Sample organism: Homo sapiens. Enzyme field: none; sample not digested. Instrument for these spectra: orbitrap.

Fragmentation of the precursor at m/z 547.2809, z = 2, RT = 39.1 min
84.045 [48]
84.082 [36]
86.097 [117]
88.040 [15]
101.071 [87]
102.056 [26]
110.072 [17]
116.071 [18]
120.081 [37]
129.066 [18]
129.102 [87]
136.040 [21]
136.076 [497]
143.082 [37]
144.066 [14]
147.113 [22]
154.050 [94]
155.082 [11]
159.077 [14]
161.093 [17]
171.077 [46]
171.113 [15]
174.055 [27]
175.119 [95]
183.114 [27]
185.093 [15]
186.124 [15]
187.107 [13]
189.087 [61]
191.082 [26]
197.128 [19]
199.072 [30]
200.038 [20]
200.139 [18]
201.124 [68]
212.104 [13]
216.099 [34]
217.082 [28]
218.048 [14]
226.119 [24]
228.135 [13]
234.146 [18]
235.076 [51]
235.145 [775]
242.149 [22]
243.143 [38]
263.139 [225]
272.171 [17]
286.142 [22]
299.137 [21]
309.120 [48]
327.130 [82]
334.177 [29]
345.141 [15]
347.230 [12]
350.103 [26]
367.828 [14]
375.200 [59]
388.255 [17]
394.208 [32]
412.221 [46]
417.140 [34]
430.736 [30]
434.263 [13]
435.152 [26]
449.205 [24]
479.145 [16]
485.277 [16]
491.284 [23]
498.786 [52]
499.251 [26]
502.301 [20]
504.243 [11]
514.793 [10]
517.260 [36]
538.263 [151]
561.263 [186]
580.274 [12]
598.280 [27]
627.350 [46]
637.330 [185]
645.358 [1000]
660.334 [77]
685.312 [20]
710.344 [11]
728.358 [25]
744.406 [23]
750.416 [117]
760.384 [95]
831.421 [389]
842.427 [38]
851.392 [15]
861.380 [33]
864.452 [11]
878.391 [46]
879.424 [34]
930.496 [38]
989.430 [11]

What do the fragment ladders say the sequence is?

Precursor neutral mass is 1092.547 Da (m/z 547.2809, charge state 2+).

From a start of water plus a proton (19.018), the y ions read from the C-terminal end:
y1 147.113: +128.095 = K
y2 234.146: +87.033 = S
y3 347.230: +113.084 = L/I
y4 434.263: +87.033 = S
y5 491.284: +57.021 = G
y7 645.358: +154.074 = perhaps G + P (order unknown)
y8 760.384: +115.026 = D
y9 831.421: +71.037 = A
y10 930.496: +99.075 = V
Gap between the last y ion and the whole peptide (MH+): 163.06 = Y

b ladder as read from the N-terminus, with a proton (1.007) as the base:
b2 263.139: +262.132 = perhaps V + Y (order unknown)
b3 334.177: +71.038 = A
b4 449.205: +115.028 = D

Sequence with mass gaps: YVAD<gap 154.074>GSLSK. L = Leu or Ile.

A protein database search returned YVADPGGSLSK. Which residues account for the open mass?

PG weighs 154.074, for the gap of 154.074.
The peptide's calculated mass is 1092.545 Da.

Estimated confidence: almost certain, 99%
Fragment matches:
y1	147.113
y2	234.146
y3	347.230
y4	434.263
y5	491.284
y7	645.358
y8	760.384
y9	831.421
y10	930.496
b2	263.139
b3	334.177
b4	449.205
y1-H2O	129.102
y7-H2O	627.350
a2	235.145
int. PG	155.082
int. VA	171.113
int. SL-H2O	183.114
int. SL	201.124
int. PGG	212.104
int. VAD	286.142
int. PGGS	299.137
int. DPGG	327.130
int. PGGSL	412.221
int. PGGSLS	499.251
immonium K-NH3	84.082
immonium L/I	86.097
immonium D	88.040
immonium Y	136.076